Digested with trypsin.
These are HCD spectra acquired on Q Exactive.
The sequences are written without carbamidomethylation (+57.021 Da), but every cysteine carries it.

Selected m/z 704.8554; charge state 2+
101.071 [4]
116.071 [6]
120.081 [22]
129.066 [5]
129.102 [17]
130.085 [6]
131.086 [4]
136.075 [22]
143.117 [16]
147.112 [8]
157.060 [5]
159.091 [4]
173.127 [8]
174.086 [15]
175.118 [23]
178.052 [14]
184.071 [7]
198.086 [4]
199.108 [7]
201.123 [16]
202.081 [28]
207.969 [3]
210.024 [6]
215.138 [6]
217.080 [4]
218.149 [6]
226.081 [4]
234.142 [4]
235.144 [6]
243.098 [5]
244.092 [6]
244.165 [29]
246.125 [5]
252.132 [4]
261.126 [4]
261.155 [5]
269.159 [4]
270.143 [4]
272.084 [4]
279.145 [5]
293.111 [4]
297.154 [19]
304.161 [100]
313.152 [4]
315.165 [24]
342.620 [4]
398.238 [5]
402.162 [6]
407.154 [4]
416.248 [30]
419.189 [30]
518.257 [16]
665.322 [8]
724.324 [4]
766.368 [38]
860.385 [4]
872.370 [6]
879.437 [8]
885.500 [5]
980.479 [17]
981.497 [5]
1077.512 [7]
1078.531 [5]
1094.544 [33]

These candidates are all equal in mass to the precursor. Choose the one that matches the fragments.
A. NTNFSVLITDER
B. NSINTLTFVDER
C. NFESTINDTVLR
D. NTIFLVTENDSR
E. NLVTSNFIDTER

B

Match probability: 0.99
Peak labels: y2 304.161, y6 766.368, y9 1094.544, y3 419.189, b2 202.081, b3 315.165, y1 175.118, Imm-F 120.081, b3-H2O 297.154, SI internal 201.123, y4 518.257, a2 174.086, SI-CO internal 173.127, y5 665.322, b2-H2O 184.071, y9-NH3 1077.512, y3-NH3 402.162, TL internal 215.138